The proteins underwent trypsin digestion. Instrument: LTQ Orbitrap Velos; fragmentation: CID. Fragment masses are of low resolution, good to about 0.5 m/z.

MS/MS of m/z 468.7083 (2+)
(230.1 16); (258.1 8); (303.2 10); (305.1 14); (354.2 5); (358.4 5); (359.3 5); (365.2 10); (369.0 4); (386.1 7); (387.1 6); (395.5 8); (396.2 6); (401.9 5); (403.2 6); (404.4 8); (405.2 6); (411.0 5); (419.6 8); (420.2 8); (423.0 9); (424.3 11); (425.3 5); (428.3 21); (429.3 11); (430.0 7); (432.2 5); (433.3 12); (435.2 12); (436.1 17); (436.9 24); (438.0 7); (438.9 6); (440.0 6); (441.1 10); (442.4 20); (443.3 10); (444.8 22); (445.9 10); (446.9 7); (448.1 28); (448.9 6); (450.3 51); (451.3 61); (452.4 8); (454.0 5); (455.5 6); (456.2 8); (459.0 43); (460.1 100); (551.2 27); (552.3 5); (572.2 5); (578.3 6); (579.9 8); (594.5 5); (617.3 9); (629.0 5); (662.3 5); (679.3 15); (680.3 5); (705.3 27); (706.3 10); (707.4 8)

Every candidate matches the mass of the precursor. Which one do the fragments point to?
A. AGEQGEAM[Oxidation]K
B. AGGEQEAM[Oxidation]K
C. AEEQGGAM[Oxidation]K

A, sequence AGEQGEAM[Oxidation]K.

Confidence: very high
Peaks accounted for:
  365.2 y3+
  551.2 y5+
  679.3 y6+
  433.3 y8++
  258.1 b3+
  386.1 b4+
  572.2 b6+
  662.3 y6-NH3+
  230.1 a3+
  460.1 precursor-H2O++
  552.3 y5+ M+1
  680.3 y6+ M+1